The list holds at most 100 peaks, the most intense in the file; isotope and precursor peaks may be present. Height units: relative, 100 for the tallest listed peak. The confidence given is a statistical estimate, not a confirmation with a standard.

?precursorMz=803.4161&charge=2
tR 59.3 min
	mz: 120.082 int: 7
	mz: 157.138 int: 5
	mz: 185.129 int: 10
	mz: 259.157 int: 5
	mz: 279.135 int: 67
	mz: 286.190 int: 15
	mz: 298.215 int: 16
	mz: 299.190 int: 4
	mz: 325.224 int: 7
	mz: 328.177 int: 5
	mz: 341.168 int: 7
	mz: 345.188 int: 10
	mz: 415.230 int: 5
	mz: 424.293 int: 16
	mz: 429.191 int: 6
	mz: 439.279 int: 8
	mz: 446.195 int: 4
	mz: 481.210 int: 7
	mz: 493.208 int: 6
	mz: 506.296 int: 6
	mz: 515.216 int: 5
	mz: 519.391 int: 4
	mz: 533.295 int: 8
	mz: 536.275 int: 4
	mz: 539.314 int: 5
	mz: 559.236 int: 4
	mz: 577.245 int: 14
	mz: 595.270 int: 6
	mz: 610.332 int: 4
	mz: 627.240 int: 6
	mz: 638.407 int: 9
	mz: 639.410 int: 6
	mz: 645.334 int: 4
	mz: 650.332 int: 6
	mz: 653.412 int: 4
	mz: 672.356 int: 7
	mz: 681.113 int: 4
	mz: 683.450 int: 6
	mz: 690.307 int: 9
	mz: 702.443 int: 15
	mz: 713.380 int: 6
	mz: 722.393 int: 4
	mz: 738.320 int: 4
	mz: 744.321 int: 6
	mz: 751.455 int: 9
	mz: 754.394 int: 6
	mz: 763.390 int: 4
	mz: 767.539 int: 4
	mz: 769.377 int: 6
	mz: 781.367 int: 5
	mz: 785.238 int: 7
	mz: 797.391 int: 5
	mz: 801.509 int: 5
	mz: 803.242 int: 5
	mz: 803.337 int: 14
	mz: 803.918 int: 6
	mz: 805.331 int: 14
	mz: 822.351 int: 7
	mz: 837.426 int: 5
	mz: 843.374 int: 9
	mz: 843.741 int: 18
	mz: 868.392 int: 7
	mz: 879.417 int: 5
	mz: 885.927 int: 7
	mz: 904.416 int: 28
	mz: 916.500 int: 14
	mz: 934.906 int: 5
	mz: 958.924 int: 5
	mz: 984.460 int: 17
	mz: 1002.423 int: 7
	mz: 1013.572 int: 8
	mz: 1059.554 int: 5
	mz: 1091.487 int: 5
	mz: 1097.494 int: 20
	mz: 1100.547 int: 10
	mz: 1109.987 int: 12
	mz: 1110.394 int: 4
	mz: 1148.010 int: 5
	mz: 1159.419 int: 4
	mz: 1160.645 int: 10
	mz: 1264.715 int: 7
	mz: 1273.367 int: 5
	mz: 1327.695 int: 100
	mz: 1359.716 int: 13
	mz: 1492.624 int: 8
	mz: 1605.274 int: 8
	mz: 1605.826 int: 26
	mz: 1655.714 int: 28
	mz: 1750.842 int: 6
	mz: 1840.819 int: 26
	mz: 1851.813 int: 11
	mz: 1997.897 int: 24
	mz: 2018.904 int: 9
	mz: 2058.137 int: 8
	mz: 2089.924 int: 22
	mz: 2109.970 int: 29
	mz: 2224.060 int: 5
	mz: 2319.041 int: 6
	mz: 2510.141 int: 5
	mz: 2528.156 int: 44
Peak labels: 279.135 = y2, 325.224 = int. PVK, 424.293 = int. VPVK, 446.195 = b5, 506.296 = y4, 690.307 = b7, 805.331 = b8, 904.416 = b9, 916.500 = y8, 1100.547 = b11, 1160.645 = y10, 1327.695 = b13, 1605.826 = precursor
Ranking:
* AGDTTMLDVPVKVPY: very strong, 98%
Modified residues: none; Formula: C72H116N16O23S; Monoisotopic mass: 1604.8120 Da; Mass error: +3.5 ppm; Intensity explained: 29%; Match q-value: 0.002; Protein's organism: Gossypium hirsutum; Cleavage: one end was not made by the enzyme; Stretches of unproven order: A1-T5, M6-L7, P10-V11, K12-V13, P14-Y15

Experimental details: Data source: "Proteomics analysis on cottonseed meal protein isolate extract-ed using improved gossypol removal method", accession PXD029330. Sample species: Gossypium hirsutum. The study developed an alkaline extraction with an acidified ethanol gossypol-removal step to make a cottonseed meal protein isolate fit for human food. Label-free shotgun proteomics compared the isolate before and after gossypol removal, with three biological replicates each. Digestibility fractions from an in vitro pepsin and trypsin/chymotrypsin assay were also profiled. Sample conditions: material: cottonseed meal protein isolate; treatment: gossypol removal (phosphoric acid in ethanol). Proteolysis was carried out with trypsin. The data come from TripleTOF 6600.